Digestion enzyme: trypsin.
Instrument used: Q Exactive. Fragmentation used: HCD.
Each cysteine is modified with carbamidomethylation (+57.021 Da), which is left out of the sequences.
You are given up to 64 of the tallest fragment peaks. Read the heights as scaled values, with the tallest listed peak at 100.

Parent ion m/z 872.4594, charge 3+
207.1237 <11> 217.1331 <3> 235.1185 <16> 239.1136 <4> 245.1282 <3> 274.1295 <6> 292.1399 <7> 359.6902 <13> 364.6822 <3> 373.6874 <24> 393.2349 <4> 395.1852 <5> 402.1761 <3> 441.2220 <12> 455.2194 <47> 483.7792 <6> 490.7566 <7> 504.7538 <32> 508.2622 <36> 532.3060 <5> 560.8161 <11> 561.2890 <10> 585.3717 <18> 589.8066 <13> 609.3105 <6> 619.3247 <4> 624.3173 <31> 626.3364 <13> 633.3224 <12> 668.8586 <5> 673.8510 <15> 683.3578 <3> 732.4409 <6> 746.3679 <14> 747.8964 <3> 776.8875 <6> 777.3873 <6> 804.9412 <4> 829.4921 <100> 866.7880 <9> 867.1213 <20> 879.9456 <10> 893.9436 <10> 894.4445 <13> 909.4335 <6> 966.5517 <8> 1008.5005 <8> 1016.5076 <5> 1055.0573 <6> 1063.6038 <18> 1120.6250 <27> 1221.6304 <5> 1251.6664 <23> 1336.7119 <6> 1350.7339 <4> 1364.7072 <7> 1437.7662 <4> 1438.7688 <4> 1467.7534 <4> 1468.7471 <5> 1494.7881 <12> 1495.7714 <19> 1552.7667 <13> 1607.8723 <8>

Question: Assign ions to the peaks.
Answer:
207.12 internal-PH-28
217.13 internal-PF-28
235.12 internal-PH
239.11 internal-TH
245.13 internal-PF
292.14 internal-GPH
364.68 b6-18^2
373.69 b6^2
393.23 b3
402.18 internal-THY
455.22 b7^2
483.78 y8^2
504.75 b8^2
508.26 b4
532.31 y9^2
560.82 y10^2
585.37 y5
589.81 b10^2
609.31 b5
624.32 b11-18^2
626.34 y11^2
633.32 b11^2
673.85 b12-18^2
732.44 y6
746.37 b6
747.90 y14^2
776.89 b14^2
777.39 b14^2 13C
829.49 y7
866.79 p-17^3
867.12 p-17^3 13C
893.94 b16^2
894.44 b16^2 13C
909.43 b7
966.55 y8
1008.50 b8
1063.60 y9
1120.63 y10
1221.63 y22-17^2
1251.67 y11
1336.71 a12
1350.73 y12
1364.71 b12
1437.77 y13
1438.77 y13 13C
1494.79 y14
1552.77 b14
1607.87 y15

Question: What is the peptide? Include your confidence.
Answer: RVHDTHYVLGSVMGPHPFPTIVR [99%]